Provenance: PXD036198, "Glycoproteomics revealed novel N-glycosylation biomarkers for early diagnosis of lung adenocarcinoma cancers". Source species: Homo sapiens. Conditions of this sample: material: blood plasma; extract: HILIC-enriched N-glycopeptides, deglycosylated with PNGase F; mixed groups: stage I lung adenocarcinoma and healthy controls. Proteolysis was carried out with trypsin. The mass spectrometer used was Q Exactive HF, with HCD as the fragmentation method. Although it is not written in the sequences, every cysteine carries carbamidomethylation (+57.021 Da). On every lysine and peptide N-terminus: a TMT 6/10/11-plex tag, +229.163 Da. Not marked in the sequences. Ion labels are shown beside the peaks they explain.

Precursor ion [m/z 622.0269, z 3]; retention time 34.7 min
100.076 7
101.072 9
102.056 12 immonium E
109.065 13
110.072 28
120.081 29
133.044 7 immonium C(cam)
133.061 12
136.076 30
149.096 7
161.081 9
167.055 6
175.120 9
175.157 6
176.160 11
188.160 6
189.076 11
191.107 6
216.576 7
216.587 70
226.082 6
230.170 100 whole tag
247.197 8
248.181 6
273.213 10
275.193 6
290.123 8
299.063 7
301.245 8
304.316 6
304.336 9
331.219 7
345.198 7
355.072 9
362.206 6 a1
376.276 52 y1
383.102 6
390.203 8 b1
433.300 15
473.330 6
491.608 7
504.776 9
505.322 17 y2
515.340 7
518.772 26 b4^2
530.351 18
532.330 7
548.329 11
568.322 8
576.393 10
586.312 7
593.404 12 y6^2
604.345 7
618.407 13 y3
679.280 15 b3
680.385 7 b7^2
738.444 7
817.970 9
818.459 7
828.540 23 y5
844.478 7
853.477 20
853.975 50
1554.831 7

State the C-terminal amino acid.
Lysine, written K.

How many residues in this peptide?
9 residues long.

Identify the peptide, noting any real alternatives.
CCEKPLLEK (firm)

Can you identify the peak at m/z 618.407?
m/z 618.407 is labelled y3, which refers to the last 3 residues (LEK), charge 1+.

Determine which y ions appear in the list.
y1, y2, y3, y5 and y6.

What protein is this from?
Albumin (ALB, P02768), residues 302 to 310.